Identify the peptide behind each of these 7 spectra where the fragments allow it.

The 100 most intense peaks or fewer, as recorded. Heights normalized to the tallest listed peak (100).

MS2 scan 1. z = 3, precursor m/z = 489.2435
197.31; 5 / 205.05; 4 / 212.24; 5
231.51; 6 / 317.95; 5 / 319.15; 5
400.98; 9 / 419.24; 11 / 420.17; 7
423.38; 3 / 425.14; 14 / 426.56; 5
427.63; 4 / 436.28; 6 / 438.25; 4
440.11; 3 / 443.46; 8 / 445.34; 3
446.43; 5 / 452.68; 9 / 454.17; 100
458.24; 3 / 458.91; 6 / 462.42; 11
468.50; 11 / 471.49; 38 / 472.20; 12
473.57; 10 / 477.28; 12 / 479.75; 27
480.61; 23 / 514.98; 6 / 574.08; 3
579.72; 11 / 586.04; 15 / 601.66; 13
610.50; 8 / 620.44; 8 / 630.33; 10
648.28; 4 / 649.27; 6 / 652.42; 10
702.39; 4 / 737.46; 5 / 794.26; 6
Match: none found
Precursor neutral mass: 1464.709 Da

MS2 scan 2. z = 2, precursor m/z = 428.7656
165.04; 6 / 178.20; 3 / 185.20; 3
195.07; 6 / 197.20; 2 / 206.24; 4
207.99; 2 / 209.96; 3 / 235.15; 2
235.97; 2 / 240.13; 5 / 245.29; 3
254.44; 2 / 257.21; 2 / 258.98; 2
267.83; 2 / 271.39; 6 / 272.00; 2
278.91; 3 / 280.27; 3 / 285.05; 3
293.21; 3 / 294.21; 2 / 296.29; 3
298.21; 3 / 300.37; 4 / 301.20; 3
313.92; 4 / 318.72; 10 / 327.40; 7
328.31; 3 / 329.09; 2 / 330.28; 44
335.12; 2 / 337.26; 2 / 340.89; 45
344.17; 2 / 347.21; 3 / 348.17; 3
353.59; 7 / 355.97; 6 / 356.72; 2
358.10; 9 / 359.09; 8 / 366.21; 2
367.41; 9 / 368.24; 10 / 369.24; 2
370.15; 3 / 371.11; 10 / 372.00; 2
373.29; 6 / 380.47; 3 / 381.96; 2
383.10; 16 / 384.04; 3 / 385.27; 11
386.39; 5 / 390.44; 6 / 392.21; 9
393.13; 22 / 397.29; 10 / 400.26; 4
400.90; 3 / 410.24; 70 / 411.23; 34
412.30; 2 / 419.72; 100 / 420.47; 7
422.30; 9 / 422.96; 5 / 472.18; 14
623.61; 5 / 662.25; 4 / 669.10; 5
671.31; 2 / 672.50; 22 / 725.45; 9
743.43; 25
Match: unidentified
Precursor neutral mass: 855.517 Da

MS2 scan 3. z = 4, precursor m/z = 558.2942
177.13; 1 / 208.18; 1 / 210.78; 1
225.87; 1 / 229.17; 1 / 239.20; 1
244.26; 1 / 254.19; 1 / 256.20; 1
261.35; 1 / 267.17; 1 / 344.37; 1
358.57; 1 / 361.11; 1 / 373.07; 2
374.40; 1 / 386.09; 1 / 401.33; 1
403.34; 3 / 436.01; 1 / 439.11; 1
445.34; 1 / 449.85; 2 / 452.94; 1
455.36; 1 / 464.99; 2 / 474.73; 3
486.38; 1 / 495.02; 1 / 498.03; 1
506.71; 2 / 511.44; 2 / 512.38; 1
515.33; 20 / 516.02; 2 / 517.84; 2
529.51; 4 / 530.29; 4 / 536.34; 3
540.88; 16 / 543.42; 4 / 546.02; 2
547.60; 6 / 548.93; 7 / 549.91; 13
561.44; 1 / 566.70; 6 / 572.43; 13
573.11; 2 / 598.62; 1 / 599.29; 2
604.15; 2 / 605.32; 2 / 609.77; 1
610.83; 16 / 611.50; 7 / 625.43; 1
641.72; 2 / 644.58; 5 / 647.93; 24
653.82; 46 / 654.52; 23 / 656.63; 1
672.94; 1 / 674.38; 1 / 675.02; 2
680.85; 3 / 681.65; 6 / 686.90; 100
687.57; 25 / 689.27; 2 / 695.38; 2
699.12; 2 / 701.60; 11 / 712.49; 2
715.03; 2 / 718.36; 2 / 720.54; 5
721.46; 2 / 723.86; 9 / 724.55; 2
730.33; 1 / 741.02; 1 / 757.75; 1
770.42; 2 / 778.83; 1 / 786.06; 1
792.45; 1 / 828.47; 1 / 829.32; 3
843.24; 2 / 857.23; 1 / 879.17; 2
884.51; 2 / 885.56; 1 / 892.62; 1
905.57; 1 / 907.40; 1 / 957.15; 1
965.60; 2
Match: no confident match
Precursor neutral mass: 2229.148 Da

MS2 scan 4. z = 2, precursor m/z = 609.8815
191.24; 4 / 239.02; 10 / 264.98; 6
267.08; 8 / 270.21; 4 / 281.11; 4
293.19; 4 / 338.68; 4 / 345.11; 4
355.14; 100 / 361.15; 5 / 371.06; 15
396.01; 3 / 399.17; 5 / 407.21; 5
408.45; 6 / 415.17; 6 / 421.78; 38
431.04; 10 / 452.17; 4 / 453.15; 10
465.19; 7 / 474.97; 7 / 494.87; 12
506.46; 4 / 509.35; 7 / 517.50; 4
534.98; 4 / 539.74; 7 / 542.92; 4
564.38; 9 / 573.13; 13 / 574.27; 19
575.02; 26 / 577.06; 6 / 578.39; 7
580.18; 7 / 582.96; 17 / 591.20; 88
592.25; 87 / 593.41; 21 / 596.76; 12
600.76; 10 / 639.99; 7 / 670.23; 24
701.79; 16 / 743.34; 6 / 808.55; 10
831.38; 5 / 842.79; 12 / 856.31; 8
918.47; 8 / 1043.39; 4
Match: not identified
Precursor neutral mass: 1217.748 Da

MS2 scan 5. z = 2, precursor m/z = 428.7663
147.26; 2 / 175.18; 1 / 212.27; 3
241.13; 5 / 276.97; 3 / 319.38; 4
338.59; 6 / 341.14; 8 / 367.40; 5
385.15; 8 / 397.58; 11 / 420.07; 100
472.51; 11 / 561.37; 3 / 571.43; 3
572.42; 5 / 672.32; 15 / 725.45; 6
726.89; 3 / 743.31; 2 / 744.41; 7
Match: not identified
Precursor neutral mass: 855.518 Da

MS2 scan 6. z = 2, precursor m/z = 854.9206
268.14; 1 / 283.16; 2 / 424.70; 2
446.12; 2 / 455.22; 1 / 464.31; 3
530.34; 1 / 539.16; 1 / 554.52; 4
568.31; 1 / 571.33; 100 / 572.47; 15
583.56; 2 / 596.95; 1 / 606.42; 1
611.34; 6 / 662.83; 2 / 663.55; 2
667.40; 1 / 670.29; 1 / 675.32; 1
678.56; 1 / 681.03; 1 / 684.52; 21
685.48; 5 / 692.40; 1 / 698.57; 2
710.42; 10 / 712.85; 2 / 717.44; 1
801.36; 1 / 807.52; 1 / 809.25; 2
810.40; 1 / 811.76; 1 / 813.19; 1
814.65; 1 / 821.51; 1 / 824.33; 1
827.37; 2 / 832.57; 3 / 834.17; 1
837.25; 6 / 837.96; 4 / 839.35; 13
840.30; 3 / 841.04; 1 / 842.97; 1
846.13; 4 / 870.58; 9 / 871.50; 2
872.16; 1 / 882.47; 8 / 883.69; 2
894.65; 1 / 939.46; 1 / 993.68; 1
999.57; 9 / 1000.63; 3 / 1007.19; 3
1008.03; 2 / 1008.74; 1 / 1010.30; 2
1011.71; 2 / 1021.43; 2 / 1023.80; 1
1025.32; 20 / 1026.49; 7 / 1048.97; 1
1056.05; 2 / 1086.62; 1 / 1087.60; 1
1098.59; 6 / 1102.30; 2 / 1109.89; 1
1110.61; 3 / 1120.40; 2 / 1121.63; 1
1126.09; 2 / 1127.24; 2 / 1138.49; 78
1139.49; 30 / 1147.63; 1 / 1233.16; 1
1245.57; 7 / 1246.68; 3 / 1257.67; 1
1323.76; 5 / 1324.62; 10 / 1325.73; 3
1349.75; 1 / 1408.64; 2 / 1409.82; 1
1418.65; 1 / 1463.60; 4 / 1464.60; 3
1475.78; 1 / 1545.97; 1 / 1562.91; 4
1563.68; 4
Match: YHPGEENFKLTM(+15.99)VK (likely)
Precursor neutral mass: 1707.827 Da
Annotation:
827.37,b7
846.13,prec-H2O++
882.47,y7
1102.30,b9
1408.64,y12
1409.82,y12 13C
1463.60,b12
1464.60,b12 13C
1562.91,b13

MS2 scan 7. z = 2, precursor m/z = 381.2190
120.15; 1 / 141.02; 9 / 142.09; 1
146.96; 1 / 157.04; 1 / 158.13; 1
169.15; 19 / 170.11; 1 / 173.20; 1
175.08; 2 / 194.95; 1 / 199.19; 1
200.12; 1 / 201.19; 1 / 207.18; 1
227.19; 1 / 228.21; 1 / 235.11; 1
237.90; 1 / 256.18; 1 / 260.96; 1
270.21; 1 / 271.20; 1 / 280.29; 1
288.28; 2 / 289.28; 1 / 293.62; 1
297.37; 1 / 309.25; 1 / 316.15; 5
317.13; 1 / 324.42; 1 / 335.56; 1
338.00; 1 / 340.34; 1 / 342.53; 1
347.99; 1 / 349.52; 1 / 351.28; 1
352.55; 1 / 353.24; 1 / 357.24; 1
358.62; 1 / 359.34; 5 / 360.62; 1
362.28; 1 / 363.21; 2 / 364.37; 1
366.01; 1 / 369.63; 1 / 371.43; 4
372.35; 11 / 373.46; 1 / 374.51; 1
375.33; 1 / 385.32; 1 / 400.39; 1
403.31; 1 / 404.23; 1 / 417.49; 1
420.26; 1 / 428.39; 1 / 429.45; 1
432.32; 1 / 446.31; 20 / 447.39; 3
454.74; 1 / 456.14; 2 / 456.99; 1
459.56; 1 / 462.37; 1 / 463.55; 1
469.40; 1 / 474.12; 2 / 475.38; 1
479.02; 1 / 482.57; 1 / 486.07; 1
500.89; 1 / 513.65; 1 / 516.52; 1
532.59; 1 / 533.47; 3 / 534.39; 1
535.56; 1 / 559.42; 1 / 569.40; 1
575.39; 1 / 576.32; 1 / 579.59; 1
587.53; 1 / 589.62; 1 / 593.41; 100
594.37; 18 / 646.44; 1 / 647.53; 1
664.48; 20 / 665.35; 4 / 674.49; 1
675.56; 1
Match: none found
Precursor neutral mass: 760.423 Da

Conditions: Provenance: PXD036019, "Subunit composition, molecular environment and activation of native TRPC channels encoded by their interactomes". The study's record names Mus musculus and Rattus norvegicus. The study characterises the subunit composition and interactomes of native TRPC channel complexes in rodent brain by affinity purification of solubilised plasma membrane fractions with TRPC isoform-specific antibodies, followed by LC-MS/MS. Purifications from rat and mouse brain use different detergents, and purifications from TRPC knockout mouse brains serve as specificity controls. Peptides were generated by digestion with trypsin. Fragment tolerance: 0.5 m/z.